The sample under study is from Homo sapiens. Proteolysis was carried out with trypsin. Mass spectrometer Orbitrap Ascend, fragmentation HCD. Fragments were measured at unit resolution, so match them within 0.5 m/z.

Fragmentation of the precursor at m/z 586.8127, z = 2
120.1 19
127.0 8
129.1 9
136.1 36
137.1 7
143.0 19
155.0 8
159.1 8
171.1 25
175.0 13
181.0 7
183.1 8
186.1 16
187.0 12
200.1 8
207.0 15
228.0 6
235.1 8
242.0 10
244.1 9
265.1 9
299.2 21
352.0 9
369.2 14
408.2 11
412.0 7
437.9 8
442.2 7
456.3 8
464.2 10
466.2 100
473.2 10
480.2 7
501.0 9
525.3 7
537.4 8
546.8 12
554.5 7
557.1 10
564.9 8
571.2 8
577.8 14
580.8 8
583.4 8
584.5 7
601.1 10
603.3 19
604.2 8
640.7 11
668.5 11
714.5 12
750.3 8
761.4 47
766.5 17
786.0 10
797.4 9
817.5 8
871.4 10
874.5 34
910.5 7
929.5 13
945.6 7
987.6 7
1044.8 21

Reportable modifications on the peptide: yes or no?
Yes, the peptide is modified: carbamidomethylation on the N-terminus and carbamidomethylation on C5.

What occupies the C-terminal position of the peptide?
R, that is, arginine.

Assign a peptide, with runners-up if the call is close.
[Carbamidomethyl]-AGIIC[Carbamidomethyl]QLNAR
Probability: 0.85
Alternatives: none

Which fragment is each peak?
- 175.0: y1
- 473.2: y4
- 601.1: y5
- 761.4: y6
- 874.5: y7
- 437.9: y7(2+)
- 987.6: y8
- 1044.8: y9
- 129.1: b1
- 186.1: b2
- 299.2: b3
- 228.0: y2-H2O
- 583.4: y5-H2O
- 910.5: b8-NH3
- 577.8: prec-H2O(2+)

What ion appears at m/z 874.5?
At m/z 874.5: y7, corresponding to the last 7 residues (ICQLNAR), charge 1+.